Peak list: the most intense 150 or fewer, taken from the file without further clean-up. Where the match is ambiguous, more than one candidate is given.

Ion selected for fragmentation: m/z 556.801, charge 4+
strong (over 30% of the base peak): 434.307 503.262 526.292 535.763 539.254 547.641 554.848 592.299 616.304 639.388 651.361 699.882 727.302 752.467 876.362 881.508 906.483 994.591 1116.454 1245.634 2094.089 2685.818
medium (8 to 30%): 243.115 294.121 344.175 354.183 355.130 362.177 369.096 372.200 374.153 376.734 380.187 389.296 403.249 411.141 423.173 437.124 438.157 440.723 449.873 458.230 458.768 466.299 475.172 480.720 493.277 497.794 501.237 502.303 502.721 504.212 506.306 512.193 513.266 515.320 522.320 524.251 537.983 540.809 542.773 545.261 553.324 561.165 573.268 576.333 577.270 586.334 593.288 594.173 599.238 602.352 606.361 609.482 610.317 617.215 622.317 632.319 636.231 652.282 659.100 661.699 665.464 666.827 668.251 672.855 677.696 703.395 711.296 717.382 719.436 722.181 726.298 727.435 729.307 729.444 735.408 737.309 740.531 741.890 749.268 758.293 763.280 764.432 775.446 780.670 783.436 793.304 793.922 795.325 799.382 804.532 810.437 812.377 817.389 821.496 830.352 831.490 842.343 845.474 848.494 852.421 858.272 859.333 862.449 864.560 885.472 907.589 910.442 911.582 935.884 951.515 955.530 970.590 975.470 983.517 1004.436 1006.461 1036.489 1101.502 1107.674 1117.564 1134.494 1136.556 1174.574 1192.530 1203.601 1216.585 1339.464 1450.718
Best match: IQDEENKM[Oxidation]LLLEILHEIK, probability 90%
PTMs: oxidation on M8; Chemical formula: C98H166N24O32S; Cleavages seen: 9 of 17; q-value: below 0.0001; Order taken from the database: I1-Q2, D3-N6, K7-M8, H15-K18
Ions assigned: 376.734 = y_6++, 493.277 = int EILH, 497.794 = y_8++, 502.303 = int KM[Oxidation]LL, 502.721 = b_8++, 503.262 = int NKM[Oxidation]L, 526.292 = y_4, 639.388 = y_5, 661.699 = y_16+++, 711.296 = b_6-H2O, 729.307 = b_6, 752.467 = y_6, 881.508 = y_7, 983.517 = y_16-NH3++, 994.591 = y_8, 1004.436 = b_8, 1107.674 = y_9, 2094.089 = y_17-NH3

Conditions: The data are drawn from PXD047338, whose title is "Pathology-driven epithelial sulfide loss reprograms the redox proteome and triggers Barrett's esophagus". Sampled organism(s): Homo sapiens. Proteins were proteolysed with trypsin. Measurements were performed with timsTOF Pro 2 as the instrument.